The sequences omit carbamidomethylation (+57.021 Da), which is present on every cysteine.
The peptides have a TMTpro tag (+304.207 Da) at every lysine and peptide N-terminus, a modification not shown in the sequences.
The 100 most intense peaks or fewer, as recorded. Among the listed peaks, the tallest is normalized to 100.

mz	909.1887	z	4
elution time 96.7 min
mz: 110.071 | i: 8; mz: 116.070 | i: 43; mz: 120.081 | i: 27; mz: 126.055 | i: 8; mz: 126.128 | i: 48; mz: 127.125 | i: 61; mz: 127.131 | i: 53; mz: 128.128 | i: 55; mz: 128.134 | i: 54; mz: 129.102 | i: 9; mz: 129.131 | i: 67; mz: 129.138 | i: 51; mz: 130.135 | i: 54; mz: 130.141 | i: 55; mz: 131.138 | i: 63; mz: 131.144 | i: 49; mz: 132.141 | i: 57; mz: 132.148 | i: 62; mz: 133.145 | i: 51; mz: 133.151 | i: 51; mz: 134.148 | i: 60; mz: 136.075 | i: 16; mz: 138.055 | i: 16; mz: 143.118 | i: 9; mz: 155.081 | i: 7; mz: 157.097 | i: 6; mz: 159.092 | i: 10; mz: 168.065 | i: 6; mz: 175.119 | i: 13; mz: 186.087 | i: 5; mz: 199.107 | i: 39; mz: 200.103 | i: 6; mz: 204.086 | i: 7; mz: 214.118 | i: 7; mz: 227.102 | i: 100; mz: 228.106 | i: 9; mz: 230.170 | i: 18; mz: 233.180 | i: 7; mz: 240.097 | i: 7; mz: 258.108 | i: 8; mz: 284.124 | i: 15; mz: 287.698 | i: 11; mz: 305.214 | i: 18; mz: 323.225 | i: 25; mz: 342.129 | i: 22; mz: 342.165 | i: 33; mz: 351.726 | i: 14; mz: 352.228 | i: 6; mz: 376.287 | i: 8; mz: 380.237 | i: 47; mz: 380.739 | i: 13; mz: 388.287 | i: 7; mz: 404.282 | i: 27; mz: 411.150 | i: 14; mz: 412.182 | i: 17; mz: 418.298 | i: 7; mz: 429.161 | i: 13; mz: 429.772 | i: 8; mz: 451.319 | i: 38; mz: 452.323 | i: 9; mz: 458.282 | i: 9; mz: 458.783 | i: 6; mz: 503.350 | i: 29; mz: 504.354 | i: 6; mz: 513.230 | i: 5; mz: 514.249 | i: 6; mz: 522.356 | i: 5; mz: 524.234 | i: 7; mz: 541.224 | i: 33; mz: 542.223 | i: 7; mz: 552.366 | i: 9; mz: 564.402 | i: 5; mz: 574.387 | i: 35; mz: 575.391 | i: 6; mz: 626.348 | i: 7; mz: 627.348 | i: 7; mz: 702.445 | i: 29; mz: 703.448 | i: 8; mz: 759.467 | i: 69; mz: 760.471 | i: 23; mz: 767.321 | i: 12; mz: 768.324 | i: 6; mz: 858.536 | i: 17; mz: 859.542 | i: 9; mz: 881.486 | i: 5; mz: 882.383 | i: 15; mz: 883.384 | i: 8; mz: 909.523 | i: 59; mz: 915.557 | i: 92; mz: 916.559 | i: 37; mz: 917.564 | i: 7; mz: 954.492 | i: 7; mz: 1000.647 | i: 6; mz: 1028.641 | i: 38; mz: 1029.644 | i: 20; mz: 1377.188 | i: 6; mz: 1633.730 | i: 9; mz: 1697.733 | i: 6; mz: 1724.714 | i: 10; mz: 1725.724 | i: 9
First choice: VVAQGVGIPEDSIFTM(ox)ADRGECVPGEQEPEP 0.60 or VVAQGVGIP(ox)EDSIFTMADRGECVPGEQEPEP 0.20 or VVAQGVGIPEDSIFTMADRGECVP(ox)GEQEPEP 0.10
Same sequence; the site is what is uncertain.
Source protein: Protein AMBP (AMBP, P02760)
Protein positions: 167-197
Measured neutral mass: 3632.726 Da
Peaks accounted for (first sequence): {"116.070": "y1", "342.165": "y3", "882.383": "y8", "404.282": "b1", "503.350": "b2", "574.387": "b3", "702.445": "b4", "759.467": "b5", "858.536": "b6", "915.557": "b7", "1028.641": "b8", "227.102": "y2-18", "767.321": "y7-18", "376.287": "a1", "1000.647": "a8", "129.102": "int GV-28", "155.081": "int PG", "157.097": "int GV", "186.087": "int QG", "200.103": "int AQ", "214.118": "int GVG", "240.097": "int EQ-18", "258.108": "int EQ", "284.124": "int PGE", "342.129": "int PED", "412.182": "int PGEQ", "429.161": "int PEDS", "541.224": "int PGEQE", "120.081": "imm. F", "305.214": "tag ion", "126.128": "reporter ion", "127.125": "reporter ion", "127.131": "reporter ion", "128.128": "reporter ion", "128.134": "reporter ion", "129.131": "reporter ion", "129.138": "reporter ion", "130.135": "reporter ion", "130.141": "reporter ion", "131.138": "reporter ion", "131.144": "reporter ion", "132.141": "reporter ion", "132.148": "reporter ion", "133.145": "reporter ion", "133.151": "reporter ion", "134.148": "reporter ion", "228.106": "y2-18 iso1", "504.354": "b2 iso1", "542.223": "int PGEQE iso1", "575.391": "b3 iso1", "703.448": "b4 iso1", "760.471": "b5 iso1", "768.324": "y7-18 iso1", "859.542": "b6 iso1", "883.384": "y8 iso1", "916.559": "b7 iso1", "917.564": "b7 iso2", "1029.644": "b8 iso1"}

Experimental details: The sample derives from Homo sapiens. The digesting enzyme was trypsin. Fragmentation was carried out by HCD, with Orbitrap Exploris 480 as the instrument.